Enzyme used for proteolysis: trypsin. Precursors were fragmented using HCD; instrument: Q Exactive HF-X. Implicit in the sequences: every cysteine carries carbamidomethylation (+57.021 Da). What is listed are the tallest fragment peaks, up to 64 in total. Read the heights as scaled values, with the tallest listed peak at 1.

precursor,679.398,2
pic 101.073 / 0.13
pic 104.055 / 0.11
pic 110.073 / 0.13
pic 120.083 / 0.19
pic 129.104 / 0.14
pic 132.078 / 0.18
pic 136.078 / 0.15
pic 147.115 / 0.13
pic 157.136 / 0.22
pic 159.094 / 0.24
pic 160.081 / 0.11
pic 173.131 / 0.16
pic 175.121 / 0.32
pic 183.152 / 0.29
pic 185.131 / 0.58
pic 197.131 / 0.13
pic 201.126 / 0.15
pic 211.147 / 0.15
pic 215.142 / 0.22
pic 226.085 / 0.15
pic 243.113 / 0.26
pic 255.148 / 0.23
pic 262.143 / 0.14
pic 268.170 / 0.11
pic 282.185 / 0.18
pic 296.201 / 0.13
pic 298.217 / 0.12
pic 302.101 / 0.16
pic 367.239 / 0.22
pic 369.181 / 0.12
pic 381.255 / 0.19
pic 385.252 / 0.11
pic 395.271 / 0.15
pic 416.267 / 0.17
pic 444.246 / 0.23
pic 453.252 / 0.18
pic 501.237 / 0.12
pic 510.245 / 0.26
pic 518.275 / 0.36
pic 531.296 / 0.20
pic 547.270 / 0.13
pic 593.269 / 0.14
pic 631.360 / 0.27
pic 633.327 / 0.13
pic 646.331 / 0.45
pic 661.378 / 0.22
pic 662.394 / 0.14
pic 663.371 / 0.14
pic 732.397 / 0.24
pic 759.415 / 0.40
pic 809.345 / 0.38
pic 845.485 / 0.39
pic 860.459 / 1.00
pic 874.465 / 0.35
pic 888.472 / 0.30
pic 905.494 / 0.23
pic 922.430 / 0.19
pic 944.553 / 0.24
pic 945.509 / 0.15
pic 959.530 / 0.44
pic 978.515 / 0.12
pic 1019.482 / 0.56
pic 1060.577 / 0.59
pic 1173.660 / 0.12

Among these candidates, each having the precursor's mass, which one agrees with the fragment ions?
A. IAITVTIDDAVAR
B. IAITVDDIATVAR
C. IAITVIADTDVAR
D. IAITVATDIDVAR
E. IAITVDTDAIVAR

IAITVTIDDAVAR, candidate A. Ion matches (b and y): 9 for A, 7 for B, 7 for C, 7 for D and 7 for E.

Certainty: 99%
Ions assigned: a2+ (157.136), y1+ (175.121), b2+ (185.131), b3+ (298.217), internal DDA (302.101), b4-H2O+ (381.255), internal AITV (385.252), y4+ (416.267), y5+ (531.296), y6+ (646.331), y7+ (759.415), y8+ (860.459), y9+ (959.530), y10+ (1060.577), y11+ (1173.660)